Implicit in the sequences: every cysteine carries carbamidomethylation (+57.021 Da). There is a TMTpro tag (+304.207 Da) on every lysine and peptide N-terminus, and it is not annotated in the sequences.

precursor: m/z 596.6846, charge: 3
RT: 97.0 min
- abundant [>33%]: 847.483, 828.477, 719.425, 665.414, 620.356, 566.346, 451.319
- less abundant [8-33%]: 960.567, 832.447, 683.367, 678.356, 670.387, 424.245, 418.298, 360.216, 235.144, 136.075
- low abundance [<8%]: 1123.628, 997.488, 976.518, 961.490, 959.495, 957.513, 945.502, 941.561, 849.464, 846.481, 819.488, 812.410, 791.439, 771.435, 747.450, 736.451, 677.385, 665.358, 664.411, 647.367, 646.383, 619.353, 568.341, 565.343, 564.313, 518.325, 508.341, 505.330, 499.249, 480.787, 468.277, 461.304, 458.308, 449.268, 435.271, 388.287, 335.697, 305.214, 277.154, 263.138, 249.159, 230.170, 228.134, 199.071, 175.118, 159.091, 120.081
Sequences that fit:
#1 LSDVQIYVDK - 99%
Chemical formula: C69[13C]14H136N14[15N]4O24; Precursor error: -0.3 ppm; Cleavages seen: 9 of 9; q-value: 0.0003; Protein: Interferon-induced protein with tetratricopeptide repeats 2 (IFIT2, P09913); Residues: 110-119; Taxon: Homo sapiens; Measured neutral mass: 1787.032 Da
Assigned peaks: 136.075 [Y immonium] | 228.134 [internal-VQ] | 235.144 [internal-YV-CO] | 249.159 [internal-IY-CO] | 263.138 [internal-YV] | 277.154 [internal-IY] | 305.214 [cleaved tag] | 418.298 [b1] | 451.319 [y1] | 505.330 [b2] | 566.346 [y2] | 620.356 [b3] | 665.414 [y3] | 719.425 [b4] | 819.488 [a5] | 828.477 [y4] | 847.483 [b5] | 941.561 [y5] | 960.567 [b6] | 1123.628 [b7]

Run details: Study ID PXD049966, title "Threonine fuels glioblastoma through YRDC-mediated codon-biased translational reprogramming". Organism of origin: Homo sapiens. Conditions of this sample: strain: GSC456; material: glioblastoma stem cells; health: glioblastoma; fraction: 04. The peptides result from digestion with trypsin. Spectra were acquired by HCD fragmentation; the instrument was Orbitrap Fusion Lumos.